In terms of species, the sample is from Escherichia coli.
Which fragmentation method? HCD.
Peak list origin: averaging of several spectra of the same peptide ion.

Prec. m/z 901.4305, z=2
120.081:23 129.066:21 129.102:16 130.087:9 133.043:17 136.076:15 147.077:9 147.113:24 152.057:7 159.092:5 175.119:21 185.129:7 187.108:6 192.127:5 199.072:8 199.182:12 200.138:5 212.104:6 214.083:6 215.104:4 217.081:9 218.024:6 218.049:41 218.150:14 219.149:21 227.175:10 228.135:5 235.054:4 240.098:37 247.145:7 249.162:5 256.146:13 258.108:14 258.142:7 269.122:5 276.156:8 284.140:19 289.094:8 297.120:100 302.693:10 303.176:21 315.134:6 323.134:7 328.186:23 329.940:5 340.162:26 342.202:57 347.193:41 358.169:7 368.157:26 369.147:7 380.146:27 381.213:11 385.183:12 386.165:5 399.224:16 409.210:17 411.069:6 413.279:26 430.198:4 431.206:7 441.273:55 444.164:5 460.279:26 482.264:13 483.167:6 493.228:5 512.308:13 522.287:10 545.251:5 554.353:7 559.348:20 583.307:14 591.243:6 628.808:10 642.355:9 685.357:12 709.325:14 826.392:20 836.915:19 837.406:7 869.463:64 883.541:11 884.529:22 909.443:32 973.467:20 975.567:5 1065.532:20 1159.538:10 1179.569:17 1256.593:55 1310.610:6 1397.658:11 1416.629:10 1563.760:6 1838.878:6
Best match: VFGTSMNGVSIYQDGAR
Match probability: 99%
Modifications: none
Chemical formula: C77H120N22O26S
Calculated monoisotopic mass: 1800.8465 Da
Matched intensity: 17%
Backbone bonds with an ion: 10 of 16
Residues whose order the peaks leave open: V1-F2, G3-T4, G8-V9, S10-I11, Q13-D14, G15-A16
Peaks accounted for:
  1256.593 b12
  909.443 y8
  120.081 F immonium
  303.176 y3
  219.149 a2
  175.119 y1
  1065.532 y10
  1179.569 y11
  136.076 Y immonium
  709.325 y6
  1397.658 y13
  247.145 b2
  1310.610 y12